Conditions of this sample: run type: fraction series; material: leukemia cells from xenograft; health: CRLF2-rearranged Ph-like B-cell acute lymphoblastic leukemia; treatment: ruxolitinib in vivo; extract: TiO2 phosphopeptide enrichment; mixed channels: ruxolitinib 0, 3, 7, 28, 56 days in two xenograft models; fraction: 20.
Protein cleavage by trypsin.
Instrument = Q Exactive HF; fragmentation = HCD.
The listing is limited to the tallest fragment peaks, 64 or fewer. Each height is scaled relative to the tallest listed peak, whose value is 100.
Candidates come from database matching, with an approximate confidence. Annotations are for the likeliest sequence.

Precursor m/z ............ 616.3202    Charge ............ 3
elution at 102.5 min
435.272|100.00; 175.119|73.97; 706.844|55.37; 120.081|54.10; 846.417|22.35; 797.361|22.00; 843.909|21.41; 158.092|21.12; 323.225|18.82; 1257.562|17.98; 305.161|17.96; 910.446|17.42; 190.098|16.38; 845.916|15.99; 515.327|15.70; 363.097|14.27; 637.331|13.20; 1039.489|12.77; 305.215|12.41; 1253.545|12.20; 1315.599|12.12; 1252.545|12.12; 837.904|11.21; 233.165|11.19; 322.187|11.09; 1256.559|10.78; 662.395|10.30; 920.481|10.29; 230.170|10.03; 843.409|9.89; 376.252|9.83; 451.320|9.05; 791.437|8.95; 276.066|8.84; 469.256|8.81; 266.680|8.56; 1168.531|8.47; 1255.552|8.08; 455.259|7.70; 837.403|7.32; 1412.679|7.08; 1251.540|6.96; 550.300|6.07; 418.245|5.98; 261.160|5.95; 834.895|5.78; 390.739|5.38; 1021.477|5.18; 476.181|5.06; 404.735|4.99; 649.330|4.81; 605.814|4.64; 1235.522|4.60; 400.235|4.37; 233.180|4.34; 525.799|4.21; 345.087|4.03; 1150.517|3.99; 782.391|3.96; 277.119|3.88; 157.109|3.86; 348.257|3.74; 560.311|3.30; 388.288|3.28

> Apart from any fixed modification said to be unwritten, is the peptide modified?
Yes. Modification list: a TMTpro tag on the N-terminus and carbamidomethylation on C7.

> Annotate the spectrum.
mz,ion
120.08,F immonium
157.11,y1-H2O
158.09,y1-NH3
175.12,y1
233.17,int LF-CO
261.16,int LF
266.68,b2(2+)
277.12,int FE
305.16,y2-NH3
305.22,intact tag
322.19,y2
345.09,int C[+57.0215]SD-H2O
348.26,a1
363.10,int C[+57.0215]SD
376.25,b1
404.74,b4(2+)
418.25,y3-NH3
435.27,y3
469.26,b5(2+)
476.18,int LC[+57.0215]SD
515.33,b2-NH3
525.80,b6(2+)
550.30,y4
605.81,b7(2+)
637.33,y5
649.33,b8(2+)
662.40,b3-NH3
706.84,b9(2+)
791.44,b4-NH3
797.36,y6
910.45,y7
920.48,b5-NH3
1021.48,y8-H2O
1039.49,y8
1150.52,y9-H2O
1168.53,y9
1315.60,y10
1412.68,b9

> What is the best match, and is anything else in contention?
[+304.2071]-ARFEELC[+57.0215]SDLFR
Confidence: 99%

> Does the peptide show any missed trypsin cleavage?
1: after R2.

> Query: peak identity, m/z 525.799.
At m/z 525.799 the ion is b6(2+), which denotes the first 6 residues (ARFEEL), charge 2+.

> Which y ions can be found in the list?
y1, y2, y3, y4, y5, y6, y7, y8, y9 and y10.

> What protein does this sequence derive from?
Heat shock 70 kDa protein 1A (Hspa1a, Q61696), residues 300 to 311; it is shared, with other genes numbering 3.